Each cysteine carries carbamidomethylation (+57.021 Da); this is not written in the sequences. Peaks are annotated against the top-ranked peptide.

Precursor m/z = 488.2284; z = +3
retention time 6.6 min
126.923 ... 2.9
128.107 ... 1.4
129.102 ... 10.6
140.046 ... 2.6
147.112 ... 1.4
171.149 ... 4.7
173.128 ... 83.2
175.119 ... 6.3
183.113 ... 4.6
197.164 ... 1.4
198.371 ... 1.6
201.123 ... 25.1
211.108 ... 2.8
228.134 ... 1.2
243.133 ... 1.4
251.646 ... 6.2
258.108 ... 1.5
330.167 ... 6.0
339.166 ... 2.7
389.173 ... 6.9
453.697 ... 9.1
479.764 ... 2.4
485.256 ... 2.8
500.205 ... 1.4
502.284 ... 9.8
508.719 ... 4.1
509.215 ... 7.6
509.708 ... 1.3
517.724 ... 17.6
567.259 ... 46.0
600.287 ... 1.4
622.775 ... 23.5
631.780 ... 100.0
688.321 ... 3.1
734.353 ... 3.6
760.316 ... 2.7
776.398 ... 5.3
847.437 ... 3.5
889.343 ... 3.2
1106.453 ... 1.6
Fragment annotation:
- y1+, 175.119
- y4+, 502.284
- y4++, 251.646
- y6++, 389.173
- y7++, 453.697
- y8++, 517.724
- y9++, 567.259
- y10++, 631.780
- y11++, 688.321
- b2+, 201.123
- b3+, 330.167
- y4-NH3+, 485.256
- y4-NH3++, 243.133
- y5-NH3+, 600.287
- y6-NH3+, 760.316
- y8-H2O++, 508.719
- y8-NH3++, 509.215
- y10-H2O++, 622.775
- b2-H2O+, 183.113
- a2+, 173.128
- internal VQ, 228.134
- internal QE, 258.108
Proposed sequence: SLEVQECDGNRR
How sure: 0.99
Alternative assignments: -
Error: +0.2 ppm; Intensity explained: 87%; Backbone bonds with an ion: 8 of 11; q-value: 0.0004; Precursor neutral mass: 1461.663 Da; Order not shown by the fragments: C7-D8, G9-R11

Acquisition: Cleaved with trypsin. MS2 fragmentation method: HCD.